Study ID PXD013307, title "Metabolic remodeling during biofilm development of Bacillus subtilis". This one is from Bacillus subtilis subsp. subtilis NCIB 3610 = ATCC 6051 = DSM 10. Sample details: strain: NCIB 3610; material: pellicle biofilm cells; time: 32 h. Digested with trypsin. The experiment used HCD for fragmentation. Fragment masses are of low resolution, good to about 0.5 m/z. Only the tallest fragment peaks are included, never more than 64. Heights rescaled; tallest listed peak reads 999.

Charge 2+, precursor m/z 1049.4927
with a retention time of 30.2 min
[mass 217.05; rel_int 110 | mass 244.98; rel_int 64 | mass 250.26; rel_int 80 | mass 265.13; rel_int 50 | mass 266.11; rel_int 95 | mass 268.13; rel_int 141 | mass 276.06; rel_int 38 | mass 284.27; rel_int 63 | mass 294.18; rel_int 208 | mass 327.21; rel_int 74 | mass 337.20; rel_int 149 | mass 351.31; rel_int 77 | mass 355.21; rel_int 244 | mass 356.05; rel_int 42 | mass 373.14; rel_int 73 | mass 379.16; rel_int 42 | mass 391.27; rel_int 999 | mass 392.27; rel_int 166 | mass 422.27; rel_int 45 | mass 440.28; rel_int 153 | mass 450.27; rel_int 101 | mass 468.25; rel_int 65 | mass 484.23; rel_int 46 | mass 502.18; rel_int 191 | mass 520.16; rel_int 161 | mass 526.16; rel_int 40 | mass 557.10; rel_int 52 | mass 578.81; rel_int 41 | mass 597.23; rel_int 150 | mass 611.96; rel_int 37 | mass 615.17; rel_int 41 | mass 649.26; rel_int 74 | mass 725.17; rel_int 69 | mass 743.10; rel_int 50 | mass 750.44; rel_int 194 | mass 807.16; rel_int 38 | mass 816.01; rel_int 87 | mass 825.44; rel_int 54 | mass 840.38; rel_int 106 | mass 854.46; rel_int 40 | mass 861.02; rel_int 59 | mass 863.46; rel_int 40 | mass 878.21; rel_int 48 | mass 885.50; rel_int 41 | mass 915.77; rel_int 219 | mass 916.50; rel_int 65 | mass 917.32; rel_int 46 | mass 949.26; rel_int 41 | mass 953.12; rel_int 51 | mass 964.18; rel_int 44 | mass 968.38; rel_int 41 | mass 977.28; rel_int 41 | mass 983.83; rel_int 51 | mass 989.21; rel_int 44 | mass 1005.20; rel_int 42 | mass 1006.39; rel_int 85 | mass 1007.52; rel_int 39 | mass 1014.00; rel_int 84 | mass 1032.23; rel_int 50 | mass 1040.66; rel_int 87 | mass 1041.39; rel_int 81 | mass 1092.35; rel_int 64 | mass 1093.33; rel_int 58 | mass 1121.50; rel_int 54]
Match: APVSIEQDHDQQTEEPFK (confident)
Modified residues: none; Elemental formula: C90H136N24O34; Calculated mass: 2096.9651 Da; Precursor error: +2.7 ppm; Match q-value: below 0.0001; From protein: Polyketide synthase PksM (pksM, P40872); Position in protein: 2907-2924; Precursor neutral mass: 2096.971 Da; Stretches of unproven order: P2-V3, Q7-D8, F17-K18
Fragment assignments: 250.26 (b3-H2O) | 268.13 (b3) | 276.06 (y2-H2O) | 294.18 (y2) | 327.21 (a4) | 337.20 (b4-H2O) | 355.21 (b4) | 356.05 (b4 M+1) | 373.14 (y3-H2O) | 391.27 (y3) | 392.27 (y3 M+1) | 440.28 (a5) | 450.27 (b5-H2O) | 468.25 (b5) | 502.18 (y4-H2O) | 520.16 (y4) | 597.23 (b6) | 649.26 (y5) | 750.44 (y6) | 816.01 (y13²⁺) | 840.38 (b8) | 878.21 (y7) | 915.77 (y15²⁺) | 1006.39 (y8) | 1007.52 (y8 M+1) | 1014.00 (y17²⁺) | 1040.66 (prec-H2O²⁺) | 1092.35 (b10) | 1121.50 (y9)